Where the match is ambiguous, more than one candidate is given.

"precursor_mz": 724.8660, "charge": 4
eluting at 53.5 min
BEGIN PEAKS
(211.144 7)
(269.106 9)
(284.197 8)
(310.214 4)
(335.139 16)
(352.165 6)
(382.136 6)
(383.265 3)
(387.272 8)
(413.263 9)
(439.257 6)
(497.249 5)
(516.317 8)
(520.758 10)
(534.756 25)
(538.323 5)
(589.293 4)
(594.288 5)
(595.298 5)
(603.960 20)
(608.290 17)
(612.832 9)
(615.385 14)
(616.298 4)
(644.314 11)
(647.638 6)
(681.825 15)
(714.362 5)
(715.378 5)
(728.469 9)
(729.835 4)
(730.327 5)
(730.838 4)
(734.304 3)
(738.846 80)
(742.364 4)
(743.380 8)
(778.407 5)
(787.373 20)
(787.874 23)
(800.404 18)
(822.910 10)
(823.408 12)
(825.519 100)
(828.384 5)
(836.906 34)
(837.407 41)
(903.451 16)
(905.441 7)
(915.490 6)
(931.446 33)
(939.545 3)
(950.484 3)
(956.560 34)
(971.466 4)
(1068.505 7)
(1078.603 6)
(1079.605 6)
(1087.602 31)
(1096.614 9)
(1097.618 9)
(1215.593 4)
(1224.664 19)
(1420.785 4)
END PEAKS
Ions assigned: 825.519 is y_7, 738.846 is b_12^2+, 837.407 is b_21^3+, 956.560 is y_8, 836.906 is b_14^2+, 931.446 is b_8, 1087.602 is y_9, 534.756 is b_9^2+, 787.874 is b_13^2+ iso1, 787.373 is b_13^2+, 603.960 is b_15^3+, 1224.664 is y_10, 800.404 is b_7, 608.290 is b_10^2+, 903.451 is a_8, 681.825 is b_11^2+, 615.385 is y_5, 644.314 is b_5, 612.832 is y_10^2+, 728.469 is y_6, 269.106 is internal MH, 413.263 is y_7^2+, 743.380 is b_6, 387.272 is y_3, 516.317 is y_4, 905.441 is b_15^2+, 1068.505 is b_9, 211.144 is internal PL, 439.257 is internal PLVE, 647.638 is b_16^3+, 497.249 is b_4, 730.327 is b_12-NH3^2+, 538.323 is internal PLVEV, 729.835 is b_12-H2O^2+, 310.214 is internal PLV, 1420.785 is y_12
Putative peptide: RPENFVGMHFFNPVHMMPLVEVIR [90%]
Mods: none | Elemental formula: C133H202N36O31S3 | Precursor mass error: -5.2 ppm | Share of listed intensity explained: 80% | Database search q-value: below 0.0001 | Measured neutral mass: 2895.435 Da

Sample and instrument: Enzyme: trypsin. For these measurements the instrument was Q Exactive.